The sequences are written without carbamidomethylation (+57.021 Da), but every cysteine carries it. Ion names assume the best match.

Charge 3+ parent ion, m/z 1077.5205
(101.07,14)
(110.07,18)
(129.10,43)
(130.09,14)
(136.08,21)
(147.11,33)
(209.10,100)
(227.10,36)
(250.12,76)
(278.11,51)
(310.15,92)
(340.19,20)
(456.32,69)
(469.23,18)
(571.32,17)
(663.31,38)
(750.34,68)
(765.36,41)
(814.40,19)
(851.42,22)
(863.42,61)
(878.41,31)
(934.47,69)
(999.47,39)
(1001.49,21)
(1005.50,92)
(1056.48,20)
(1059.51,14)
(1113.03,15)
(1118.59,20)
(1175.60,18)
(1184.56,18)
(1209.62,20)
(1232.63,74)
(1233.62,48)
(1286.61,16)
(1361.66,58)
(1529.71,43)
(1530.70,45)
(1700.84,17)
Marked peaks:
y(1): 147.11
y(6): 663.31
y(7): 750.34
y(8): 863.42
y(9): 934.47
y(10): 1005.50
y(11): 1118.59
y(12): 1175.60
y(13): 1232.63
y(14): 1361.66
y(17): 1700.84
b(2): 209.10
b(3): 310.15
b(9): 1001.49
b(12): 1286.61
b(14): 1529.71
b(14)^2+: 765.36
b(16)^2+: 878.41
b(18)^2+: 999.47
b(20)^2+: 1056.48
b(21)^2+: 1113.03
y(1)-H2O: 129.10
y(1)-NH3: 130.09
internal PE: 227.10
internal PEL: 340.19
internal PELE: 469.23
imm. Q: 101.07
imm. H: 110.07
b(14) isotope: 1530.70
Proposed sequence: AHTPACHLLGEVQDPELEGGLAAISACDGLK at M+1
Confidence: probable
Alternatives: nothing close
Elemental formula: C137H221N39O47S2 | Share of listed intensity explained: 76% | Neutral mass: 3229.540 Da (M+1 peak)

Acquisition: Derived from Homo sapiens. Sample conditions: method: strong cation exchange fractionation; extract: strong cation exchange peptide fraction; fraction: SCX fraction X. Digested with trypsin. Fragmented using HCD.